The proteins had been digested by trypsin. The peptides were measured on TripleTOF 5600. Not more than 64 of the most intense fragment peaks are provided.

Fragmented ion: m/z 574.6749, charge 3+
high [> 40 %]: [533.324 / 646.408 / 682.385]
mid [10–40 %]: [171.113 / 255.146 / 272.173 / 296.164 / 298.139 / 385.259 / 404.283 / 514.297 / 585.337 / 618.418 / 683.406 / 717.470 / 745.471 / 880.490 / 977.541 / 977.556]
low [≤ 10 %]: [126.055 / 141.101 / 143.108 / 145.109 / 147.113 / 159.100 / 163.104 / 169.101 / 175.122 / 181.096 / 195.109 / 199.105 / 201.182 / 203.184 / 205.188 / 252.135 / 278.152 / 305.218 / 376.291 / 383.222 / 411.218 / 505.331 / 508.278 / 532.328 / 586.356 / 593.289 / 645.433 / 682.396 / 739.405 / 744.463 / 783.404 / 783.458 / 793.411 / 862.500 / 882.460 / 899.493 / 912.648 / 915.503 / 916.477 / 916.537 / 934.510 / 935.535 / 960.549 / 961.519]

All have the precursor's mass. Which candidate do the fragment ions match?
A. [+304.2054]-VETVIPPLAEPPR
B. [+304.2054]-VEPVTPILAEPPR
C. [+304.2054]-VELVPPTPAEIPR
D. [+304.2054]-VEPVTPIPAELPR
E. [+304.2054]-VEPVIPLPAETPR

C

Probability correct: 99%
Interpreted peaks:
y1: 175.122
y2-NH3: 255.146
y2: 272.173
internal-PAE: 298.139
a1: 376.291
y7-H2O²⁺: 383.222
y3: 385.259
b1: 404.283
a2: 505.331
internal-PAEIP: 508.278
y4: 514.297
b2: 533.324
y5: 585.337
y11-H2O²⁺: 586.356
internal-PPTPAE: 593.289
a3: 618.418
b3: 646.408
y6: 682.385
b4: 745.471
y8: 880.490
y9: 977.541